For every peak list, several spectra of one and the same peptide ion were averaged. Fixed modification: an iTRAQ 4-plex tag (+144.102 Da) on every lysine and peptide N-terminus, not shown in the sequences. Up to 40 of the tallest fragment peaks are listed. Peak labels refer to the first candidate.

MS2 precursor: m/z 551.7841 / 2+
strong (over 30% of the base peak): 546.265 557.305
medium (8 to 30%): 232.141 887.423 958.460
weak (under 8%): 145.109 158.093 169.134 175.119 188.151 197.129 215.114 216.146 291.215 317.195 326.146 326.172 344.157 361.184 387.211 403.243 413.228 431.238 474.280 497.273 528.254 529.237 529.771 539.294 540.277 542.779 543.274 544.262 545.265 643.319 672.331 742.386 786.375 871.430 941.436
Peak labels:
175.119	y1+
232.141	y2+
361.184	y3+
557.305	y5+
672.331	y6+
786.375	y7+
887.423	y8+
216.146	b1+
317.195	b2+
431.238	b3+
546.265	b4+
643.319	b5+
742.386	b6+
871.430	b7+
158.093	y1-NH3+
215.114	y2-NH3+
344.157	y3-NH3+
539.294	y5-H2O+
540.277	y5-NH3+
413.228	b3-H2O+
528.254	b4-H2O+
529.237	b4-NH3+
188.151	a1+
403.243	a3+
542.779	parent-H2O++
543.274	parent-NH3++
169.134	internal-PV-CO
197.129	internal-PV
326.172	internal-PVE
145.109	whole tag
Proposed peptide: ATNDPVEGR
Estimated probability: 99%
Chemical formula: C42[13C]3H75N14[15N]O17
Calculated monoisotopic mass: 1101.5536 Da

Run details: Organism(s): Plasmodium falciparum. Peptide fragmentation: HCD.